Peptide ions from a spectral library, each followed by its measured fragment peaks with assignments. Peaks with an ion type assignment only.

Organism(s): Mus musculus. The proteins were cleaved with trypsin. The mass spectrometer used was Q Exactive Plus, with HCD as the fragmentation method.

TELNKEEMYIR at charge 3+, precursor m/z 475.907
102.055 58 immonium E
104.053 14 immonium M
136.075 33 immonium Y
175.119 98 y1
203.102 100 a2
213.086 15 b2-18
231.097 44 b2
288.201 18 y2
451.266 44 y3
458.226 16 b4
484.747 17 y7^2
541.765 22 y8^2
582.307 49 y4
598.308 16 y9^2
711.347 54 y5
840.389 70 y6
968.490 23 y7
Probability correct: 0.99

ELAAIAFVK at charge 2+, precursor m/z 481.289
72.081 49 immonium V
84.045 12 immonium E-18
84.081 18 immonium K-17
86.097 100 immonium L/I
102.055 10 a1
120.081 33 immonium F
129.102 17 y1-18
130.086 7 y1-17
147.113 19 y1
157.133 8 internal LA-28
185.128 4 internal LA
215.139 25 a2
243.133 7 b2
246.181 7 y2
256.165 3 internal LAA
296.159 15 b3-18
393.246 4 y3
464.284 16 y4
577.367 14 y5
648.401 10 y6
719.445 14 y7
Probability correct: 0.99

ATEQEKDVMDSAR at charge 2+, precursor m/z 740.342
145.097 12 a2
155.080 12 b2-18
173.092 16 b2
175.118 22 y1
240.098 14 internal EQ-18
258.109 18 internal EQ
333.188 72 y3
559.240 18 b5
579.254 48 y5
678.322 50 y6
793.349 100 y7
921.440 77 y8
1050.490 55 y9
1160.529 14 y10-18
Probability correct: 0.99